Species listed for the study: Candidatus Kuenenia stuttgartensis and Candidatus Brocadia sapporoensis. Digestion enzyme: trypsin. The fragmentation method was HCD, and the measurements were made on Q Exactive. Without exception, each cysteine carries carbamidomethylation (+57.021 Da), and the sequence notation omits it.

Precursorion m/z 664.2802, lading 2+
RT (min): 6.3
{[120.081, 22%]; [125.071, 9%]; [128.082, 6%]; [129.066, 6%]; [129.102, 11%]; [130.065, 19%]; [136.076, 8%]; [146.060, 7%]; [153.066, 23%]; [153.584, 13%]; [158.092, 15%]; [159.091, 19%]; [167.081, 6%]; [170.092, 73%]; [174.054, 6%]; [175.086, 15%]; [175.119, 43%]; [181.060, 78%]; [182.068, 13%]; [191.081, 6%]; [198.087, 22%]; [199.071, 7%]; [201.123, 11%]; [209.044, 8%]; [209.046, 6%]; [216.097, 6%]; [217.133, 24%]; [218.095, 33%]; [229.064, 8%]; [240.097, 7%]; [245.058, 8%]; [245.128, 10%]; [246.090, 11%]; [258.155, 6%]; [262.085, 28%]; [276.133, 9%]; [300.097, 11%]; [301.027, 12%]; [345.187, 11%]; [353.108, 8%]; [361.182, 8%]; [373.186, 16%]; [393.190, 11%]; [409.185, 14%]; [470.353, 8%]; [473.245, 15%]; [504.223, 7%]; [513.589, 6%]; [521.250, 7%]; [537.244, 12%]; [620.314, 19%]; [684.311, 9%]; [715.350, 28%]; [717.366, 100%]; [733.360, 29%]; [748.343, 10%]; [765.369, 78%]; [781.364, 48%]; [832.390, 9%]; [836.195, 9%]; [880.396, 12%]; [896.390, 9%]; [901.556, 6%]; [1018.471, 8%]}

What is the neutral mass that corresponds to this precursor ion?
The calculation (m/z − 1.00728) × 2 returns 1326.546 Da.

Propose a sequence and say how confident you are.
NM[+15.9949]WDPFQSMR, probability 90%; else NMWDPFQSM[+15.9949]R, probability 10%
The doubt is over which residue is modified.

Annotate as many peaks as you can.
175.119: y1, 393.190: y3, 521.250: y4, 765.369: y6, 880.396: y7, 262.085: b2, 158.092: y1-NH3, 504.223: y4-NH3, 748.343: y6-NH3, 198.087: b2-CH4SO, 245.058: b2-NH3, 373.186: int PFQ, 120.081: immonium F, 159.091: immonium W